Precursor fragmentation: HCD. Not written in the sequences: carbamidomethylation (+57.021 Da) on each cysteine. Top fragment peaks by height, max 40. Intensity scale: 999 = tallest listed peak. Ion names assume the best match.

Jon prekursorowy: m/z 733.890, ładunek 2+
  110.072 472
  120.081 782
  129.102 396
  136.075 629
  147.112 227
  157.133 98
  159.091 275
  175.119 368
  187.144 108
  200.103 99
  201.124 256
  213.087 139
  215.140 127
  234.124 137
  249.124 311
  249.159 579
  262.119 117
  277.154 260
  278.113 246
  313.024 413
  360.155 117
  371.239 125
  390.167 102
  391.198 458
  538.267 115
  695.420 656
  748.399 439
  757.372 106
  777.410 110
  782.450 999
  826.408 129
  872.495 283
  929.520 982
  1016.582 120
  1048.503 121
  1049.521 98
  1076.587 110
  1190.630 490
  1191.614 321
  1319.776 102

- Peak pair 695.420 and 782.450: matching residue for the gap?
  The two peaks differ by 87.030; this matches serine (S), residue mass 87.032.

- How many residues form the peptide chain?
  12 residues.

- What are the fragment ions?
  175.119 y1, 371.239 y3, 695.420 y6, 782.450 y7, 929.520 y8, 1076.587 y9, 1190.630 y10, 277.154 b2, 391.198 b3, 538.267 b4, 249.159 a2, 234.124 NF-CO internal, 262.119 NF internal, 278.113 YN internal, 120.081 immonium F, 136.075 immonium Y

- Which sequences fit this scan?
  {"IYNFFSPLNPVR": 0.99}